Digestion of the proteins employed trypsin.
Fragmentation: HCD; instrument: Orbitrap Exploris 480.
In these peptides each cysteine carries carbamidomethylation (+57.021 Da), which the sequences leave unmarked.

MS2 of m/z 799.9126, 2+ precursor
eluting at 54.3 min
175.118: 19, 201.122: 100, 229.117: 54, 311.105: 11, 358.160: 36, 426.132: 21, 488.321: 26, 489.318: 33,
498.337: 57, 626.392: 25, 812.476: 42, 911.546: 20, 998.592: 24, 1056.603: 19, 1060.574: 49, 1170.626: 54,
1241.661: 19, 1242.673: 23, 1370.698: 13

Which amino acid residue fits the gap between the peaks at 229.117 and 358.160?
Gap 129.043: glutamate (E), residue mass 129.043.

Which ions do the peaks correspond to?
175.12 (y1) | 201.12 (a2) | 229.12 (b2) | 358.16 (b3) | 498.34 (y4) | 626.39 (y5) | 812.48 (y6) | 911.55 (y7) | 998.59 (y8) | 1170.63 (y10) | 1241.66 (y11) | 1242.67 (y11 M+1) | 1370.70 (y12)

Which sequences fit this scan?
DIEAN(deam)GSVWQPLLR
How sure: probable, 95%

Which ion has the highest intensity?
m/z 201.122 is labelled a2, which refers to the first 2 residues (DI), charge 1+, minus CO.

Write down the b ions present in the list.
b2 and b3.

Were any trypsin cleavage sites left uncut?
Count: 0.